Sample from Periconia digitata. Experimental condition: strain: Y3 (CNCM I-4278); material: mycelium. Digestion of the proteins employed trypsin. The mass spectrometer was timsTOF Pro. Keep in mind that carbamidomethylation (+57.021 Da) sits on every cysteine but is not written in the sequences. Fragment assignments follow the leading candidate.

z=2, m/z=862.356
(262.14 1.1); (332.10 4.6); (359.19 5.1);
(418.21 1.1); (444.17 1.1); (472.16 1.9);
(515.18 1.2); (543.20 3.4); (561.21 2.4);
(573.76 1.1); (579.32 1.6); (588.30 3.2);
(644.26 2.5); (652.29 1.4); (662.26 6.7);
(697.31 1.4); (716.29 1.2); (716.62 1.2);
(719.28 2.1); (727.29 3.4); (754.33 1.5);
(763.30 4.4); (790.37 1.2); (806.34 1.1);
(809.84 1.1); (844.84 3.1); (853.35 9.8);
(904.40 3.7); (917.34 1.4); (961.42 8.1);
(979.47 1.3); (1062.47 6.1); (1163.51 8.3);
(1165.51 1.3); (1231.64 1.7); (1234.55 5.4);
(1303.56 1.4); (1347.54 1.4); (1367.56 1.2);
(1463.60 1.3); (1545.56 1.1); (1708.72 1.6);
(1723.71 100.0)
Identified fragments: 262.14 -> y2 +DK | 359.19 -> y3 +P | 588.30 -> y5 +TQ | 790.37 -> y7 +DS | 904.40 -> y8 +N | 961.42 -> y9 +G | 1062.47 -> y10 +T | 1163.51 -> y11 +T | 1234.55 -> y12 +A | 754.33 -> y15++ +DAS | 332.10 -> b3 +SED | 561.21 -> b6 +ASA | 662.26 -> b7 +T | 763.30 -> b8 +T | 1303.56 -> y13-H2O | 652.29 -> y13-H2O++ | 809.84 -> y16-H2O++ | 472.16 -> b5-H2O | 543.20 -> b6-H2O | 644.26 -> b7-H2O | 917.34 -> b10-NH3 | 1347.54 -> b14-H2O | 853.35 -> prec-H2O++ | 1723.71 -> prec
Shortlist: {"SEDASATTGNDSTQPDK": "very high, 99%"}
Modifications: none
Chemical formula: C66H106N20O34
Theoretical neutral mass: 1722.7180 Da
Explained intensity: 87%
Bond coverage: 11 of 16
Source protein: Protein phosphatase 2C homolog 2 (PDIGIT_LOCUS11395, A0A9W4XNR0)
Measured neutral mass: 1722.697 Da
Residues the ladder does not order: S1-E2, A4-S5, D11-S12, T13-Q14, D16-K17